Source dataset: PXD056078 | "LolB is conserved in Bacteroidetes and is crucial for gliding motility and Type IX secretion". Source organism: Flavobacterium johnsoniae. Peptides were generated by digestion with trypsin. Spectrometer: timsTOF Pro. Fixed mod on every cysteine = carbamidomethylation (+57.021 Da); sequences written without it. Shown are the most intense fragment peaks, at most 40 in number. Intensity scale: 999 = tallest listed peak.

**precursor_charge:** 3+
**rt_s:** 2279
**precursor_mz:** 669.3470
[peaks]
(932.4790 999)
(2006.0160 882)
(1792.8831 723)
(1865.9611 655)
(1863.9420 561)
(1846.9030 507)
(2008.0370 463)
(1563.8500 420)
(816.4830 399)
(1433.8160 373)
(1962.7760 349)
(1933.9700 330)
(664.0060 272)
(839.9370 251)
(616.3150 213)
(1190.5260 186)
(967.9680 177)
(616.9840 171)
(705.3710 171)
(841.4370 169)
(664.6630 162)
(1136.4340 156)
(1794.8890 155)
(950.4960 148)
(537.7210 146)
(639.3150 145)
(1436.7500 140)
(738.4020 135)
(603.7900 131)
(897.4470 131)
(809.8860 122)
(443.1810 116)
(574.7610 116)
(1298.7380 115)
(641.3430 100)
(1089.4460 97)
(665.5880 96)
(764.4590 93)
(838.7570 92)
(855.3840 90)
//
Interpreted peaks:
y16²⁺	932.4790
parent	2006.0160
y15	1792.8831
y16	1863.9420
y16-NH3	1846.9030
y13	1563.8500
y7	816.4830
y14²⁺	839.9370
b11	1190.5260
b10-NH3²⁺	537.7210
b5	443.1810
Peptide call: AAANDESFREVVAEIEKK 90%
Mods: none
Chemical formula: C86H140N24O31
Share of listed intensity explained: 48%
Bonds covered: 5 of 17
Protein match: Aspartate kinase (Fjoh_2575, A5FGQ9)
Protein's organism: Flavobacterium johnsoniae
Measured neutral mass: 2005.019 Da